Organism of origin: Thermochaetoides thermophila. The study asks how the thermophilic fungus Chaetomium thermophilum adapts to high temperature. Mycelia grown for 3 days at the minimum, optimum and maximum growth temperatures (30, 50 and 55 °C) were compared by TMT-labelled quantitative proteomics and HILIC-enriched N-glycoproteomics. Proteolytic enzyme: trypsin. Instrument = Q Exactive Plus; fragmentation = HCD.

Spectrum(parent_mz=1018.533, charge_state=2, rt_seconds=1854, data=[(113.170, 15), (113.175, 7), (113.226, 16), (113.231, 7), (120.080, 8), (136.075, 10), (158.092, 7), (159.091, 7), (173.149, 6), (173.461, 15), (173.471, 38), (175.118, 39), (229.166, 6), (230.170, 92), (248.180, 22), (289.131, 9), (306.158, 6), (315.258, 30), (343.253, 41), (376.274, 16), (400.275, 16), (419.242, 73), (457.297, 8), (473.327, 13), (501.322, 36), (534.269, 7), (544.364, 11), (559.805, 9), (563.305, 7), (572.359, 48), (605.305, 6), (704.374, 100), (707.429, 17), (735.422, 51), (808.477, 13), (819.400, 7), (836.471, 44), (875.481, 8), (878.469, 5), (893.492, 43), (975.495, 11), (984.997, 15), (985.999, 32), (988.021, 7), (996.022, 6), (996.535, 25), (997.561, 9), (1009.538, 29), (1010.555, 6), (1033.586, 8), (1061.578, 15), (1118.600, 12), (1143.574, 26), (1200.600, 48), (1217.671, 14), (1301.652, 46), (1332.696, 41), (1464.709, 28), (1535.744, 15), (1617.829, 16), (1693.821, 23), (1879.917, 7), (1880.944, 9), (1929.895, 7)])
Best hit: [TMT6plex]-IGTAYTGPAGVDVADLMR - very strong, 99%
Mods: a TMT 6/10/11-plex tag on the N-terminus
Backbone bonds with an ion: 16 of 17
Protein: Mitochondrial import receptor subunit TOM20 (CTHT_0034620, G0S6E4)
Protein's organism: Chaetomium thermophilum
Precursor neutral mass: 2035.051 Da
Assigned peaks: {"175.118": "y1", "306.158": "y2", "419.242": "y3", "534.269": "y4", "605.305": "y5", "704.374": "y6", "819.400": "y7", "975.495": "y9", "1143.574": "y11", "1200.600": "y12", "1301.652": "y13", "1464.709": "y14", "1535.744": "y15", "1693.821": "y17", "343.253": "b1", "400.275": "b2", "501.322": "b3", "572.359": "b4", "735.422": "b5", "836.471": "b6", "893.492": "b7", "1061.578": "b9", "1118.600": "b10", "1217.671": "b11", "1332.696": "b12", "1617.829": "b15", "158.092": "y1-NH3", "289.131": "y2-NH3", "875.481": "b7-H2O", "315.258": "a1", "473.327": "a3", "544.364": "a4", "707.429": "a5", "808.477": "a6", "1033.586": "a9", "1009.538": "parent-H2O^2+", "136.075": "Y immonium", "230.170": "whole tag"}